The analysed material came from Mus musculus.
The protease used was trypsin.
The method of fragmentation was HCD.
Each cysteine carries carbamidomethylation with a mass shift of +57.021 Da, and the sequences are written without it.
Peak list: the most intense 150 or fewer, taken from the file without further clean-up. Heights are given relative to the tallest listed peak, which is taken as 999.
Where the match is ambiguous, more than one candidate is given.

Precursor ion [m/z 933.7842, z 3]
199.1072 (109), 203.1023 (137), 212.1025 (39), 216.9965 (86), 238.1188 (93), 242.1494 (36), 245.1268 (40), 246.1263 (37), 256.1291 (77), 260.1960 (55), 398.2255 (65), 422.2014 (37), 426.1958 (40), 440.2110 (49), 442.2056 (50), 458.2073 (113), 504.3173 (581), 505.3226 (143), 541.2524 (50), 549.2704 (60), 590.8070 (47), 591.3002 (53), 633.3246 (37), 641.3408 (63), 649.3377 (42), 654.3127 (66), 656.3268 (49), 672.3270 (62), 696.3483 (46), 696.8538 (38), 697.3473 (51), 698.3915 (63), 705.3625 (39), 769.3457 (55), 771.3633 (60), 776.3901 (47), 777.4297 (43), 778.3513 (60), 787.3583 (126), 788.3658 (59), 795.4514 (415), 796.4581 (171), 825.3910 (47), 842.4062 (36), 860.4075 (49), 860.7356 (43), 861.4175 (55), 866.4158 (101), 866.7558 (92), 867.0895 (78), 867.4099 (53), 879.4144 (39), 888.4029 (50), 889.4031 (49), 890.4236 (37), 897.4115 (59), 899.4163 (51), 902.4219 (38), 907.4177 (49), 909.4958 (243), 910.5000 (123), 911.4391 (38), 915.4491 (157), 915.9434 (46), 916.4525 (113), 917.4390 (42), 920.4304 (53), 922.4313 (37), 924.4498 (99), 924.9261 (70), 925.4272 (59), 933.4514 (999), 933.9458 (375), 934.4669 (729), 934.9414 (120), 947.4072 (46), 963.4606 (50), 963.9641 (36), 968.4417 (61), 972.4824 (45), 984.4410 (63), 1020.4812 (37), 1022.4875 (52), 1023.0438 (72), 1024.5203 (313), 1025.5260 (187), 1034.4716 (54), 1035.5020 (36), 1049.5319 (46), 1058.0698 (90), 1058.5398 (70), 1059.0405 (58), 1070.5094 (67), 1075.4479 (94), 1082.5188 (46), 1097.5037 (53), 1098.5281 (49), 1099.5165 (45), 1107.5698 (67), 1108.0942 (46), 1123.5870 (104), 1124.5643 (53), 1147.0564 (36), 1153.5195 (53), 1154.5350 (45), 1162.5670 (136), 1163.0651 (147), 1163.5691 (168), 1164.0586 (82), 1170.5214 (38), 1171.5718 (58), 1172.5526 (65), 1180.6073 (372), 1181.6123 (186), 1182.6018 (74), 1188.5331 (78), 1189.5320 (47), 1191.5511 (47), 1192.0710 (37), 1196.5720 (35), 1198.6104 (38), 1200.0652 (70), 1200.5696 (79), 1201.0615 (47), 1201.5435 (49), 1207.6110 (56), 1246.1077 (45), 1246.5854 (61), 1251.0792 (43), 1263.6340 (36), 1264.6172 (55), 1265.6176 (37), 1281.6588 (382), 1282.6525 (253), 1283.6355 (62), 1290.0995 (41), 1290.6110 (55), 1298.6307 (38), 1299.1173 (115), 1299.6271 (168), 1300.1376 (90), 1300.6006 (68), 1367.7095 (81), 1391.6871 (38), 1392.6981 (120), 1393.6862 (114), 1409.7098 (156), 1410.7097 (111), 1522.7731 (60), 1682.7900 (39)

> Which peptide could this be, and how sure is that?
TTPTGW(+15.99)TLDQCIQTGVDNPGHPFIK
Chance of being right: 0.90

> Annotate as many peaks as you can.
* 260.20 = y2
* 504.32 = y4
* 698.39 = y6
* 795.45 = y7
* 398.23 = y7++
* 909.50 = y8
* 1024.52 = y9
* 1123.59 = y10
* 1180.61 = y11
* 590.81 = y11++
* 1281.66 = y12
* 641.34 = y12++
* 1409.71 = y13
* 705.36 = y13++
* 963.46 = y17++
* 1070.51 = y19++
* 1171.57 = y20++
* 1200.07 = y21++
* 1299.12 = y23++
* 866.42 = y23+++
* 203.10 = b2
* 1263.63 = y12-H2O
* 1264.62 = y12-NH3
* 1391.69 = y13-H2O
* 1392.70 = y13-NH3
* 696.35 = y13-H2O++
* 1162.57 = y20-H2O++
* 1191.55 = y21-NH3++
* 1290.10 = y23-H2O++
* 440.21 = b5-H2O
* 1099.52 = b10-H2O
* 1188.53 = b22-NH3++
* 199.11 = internal TP
* 212.10 = internal NP
* 238.12 = internal PTG-H2O
* 242.15 = internal IQ
* 245.13 = internal PF
* 256.13 = internal PTG
* 426.20 = internal VDNP
* 505.32 = y4 M+1
* 696.85 = y13-H2O++ M+1
* 796.46 = y7 M+1
* 866.76 = y23+++ M+1
* 867.09 = y23+++ M+2
* 910.50 = y8 M+1
* 963.96 = y17++ M+1
* 1025.53 = y9 M+1
* 1163.07 = y20-H2O++ M+1
* 1163.57 = y20-H2O++ M+2
* 1181.61 = y11 M+1
* 1200.57 = y21++ M+1
* 1201.06 = y21++ M+2
* 1265.62 = y12-NH3 M+1
* 1282.65 = y12 M+1
* 1290.61 = y23-H2O++ M+1
* 1299.63 = y23++ M+1
* 1300.14 = y23++ M+2
* 1410.71 = y13 M+1